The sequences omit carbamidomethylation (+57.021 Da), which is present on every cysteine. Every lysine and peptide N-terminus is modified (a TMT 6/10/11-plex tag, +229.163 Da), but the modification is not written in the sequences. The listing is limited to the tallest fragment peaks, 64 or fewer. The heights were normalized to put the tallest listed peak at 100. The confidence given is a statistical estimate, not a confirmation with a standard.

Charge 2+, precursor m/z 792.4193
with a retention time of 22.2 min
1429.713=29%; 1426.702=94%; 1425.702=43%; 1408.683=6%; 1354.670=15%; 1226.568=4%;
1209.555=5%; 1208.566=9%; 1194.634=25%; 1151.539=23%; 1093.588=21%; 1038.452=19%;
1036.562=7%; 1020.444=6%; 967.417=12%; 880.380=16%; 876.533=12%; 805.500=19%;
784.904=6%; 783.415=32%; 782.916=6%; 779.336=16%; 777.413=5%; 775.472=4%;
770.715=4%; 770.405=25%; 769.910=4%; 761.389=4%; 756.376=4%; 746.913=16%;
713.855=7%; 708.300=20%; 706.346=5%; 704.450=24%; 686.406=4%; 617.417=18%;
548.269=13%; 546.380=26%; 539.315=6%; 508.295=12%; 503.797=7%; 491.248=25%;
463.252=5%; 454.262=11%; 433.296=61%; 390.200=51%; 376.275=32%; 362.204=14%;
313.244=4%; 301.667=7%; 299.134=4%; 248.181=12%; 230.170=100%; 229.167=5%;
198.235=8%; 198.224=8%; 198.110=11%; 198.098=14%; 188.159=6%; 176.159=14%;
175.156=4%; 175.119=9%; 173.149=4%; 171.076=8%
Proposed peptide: CTGCATSALGK
Posterior probability: 99%
Alternative assignments: none found
Elemental formula: C59[13C]8H116N16[15N]2O21S2; Error: +1.7 ppm; Matched intensity: 58%; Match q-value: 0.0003; Protein match: Carbon monoxide dehydrogenase (cooS, A0ABX6NDV2); Residues: 475-485; Peptide ends: one end was not made by the enzyme; Order not shown by the fragments: none
Peak annotations:
1429.713=29% ?; 1426.702=94% ?; 1425.702=43% ?; 1408.683=6% ?; 1354.670=15% ?; 1226.568=4% ?;
1209.555=5% ?; 1208.566=9% b(10); 1194.634=25% y(10); 1151.539=23% b(9); 1093.588=21% y(9); 1038.452=19% b(8);
1036.562=7% y(8); 1020.444=6% b(8)-H2O; 967.417=12% b(7); 880.380=16% b(6); 876.533=12% y(7); 805.500=19% y(6);
784.904=6% ?; 783.415=32% p-H2O 2+; 782.916=6% ?; 779.336=16% b(5); 777.413=5% ?; 775.472=4% ?;
770.715=4% ?; 770.405=25% ?; 769.910=4% ?; 761.389=4% ?; 756.376=4% ?; 746.913=16% ?;
713.855=7% ?; 708.300=20% b(4); 706.346=5% ?; 704.450=24% y(5); 686.406=4% ?; 617.417=18% y(4);
548.269=13% b(3); 546.380=26% y(3); 539.315=6% ?; 508.295=12% ?; 503.797=7% ?; 491.248=25% b(2);
463.252=5% a(2); 454.262=11% ?; 433.296=61% y(2); 390.200=51% b(1); 376.275=32% y(1); 362.204=14% a(1);
313.244=4% ?; 301.667=7% ?; 299.134=4% ?; 248.181=12% ?; 230.170=100% cleaved tag; 229.167=5% ?;
198.235=8% ?; 198.224=8% ?; 198.110=11% ?; 198.098=14% ?; 188.159=6% ?; 176.159=14% ?;
175.156=4% ?; 175.119=9% ?; 173.149=4% ?; 171.076=8% ?

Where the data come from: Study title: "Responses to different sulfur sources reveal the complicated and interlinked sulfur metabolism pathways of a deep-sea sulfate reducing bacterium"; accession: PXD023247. Species of origin: Oceanidesulfovibrio marinus. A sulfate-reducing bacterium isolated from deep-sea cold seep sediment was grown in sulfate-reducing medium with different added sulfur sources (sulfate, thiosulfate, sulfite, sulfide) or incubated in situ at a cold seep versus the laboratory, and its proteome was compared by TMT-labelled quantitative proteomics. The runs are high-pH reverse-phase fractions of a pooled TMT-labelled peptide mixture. Sample details: run type: fraction series; strain: CS1; material: cells. Digestion: trypsin. Peptides were fragmented with HCD and the spectra were recorded on Q Exactive Plus.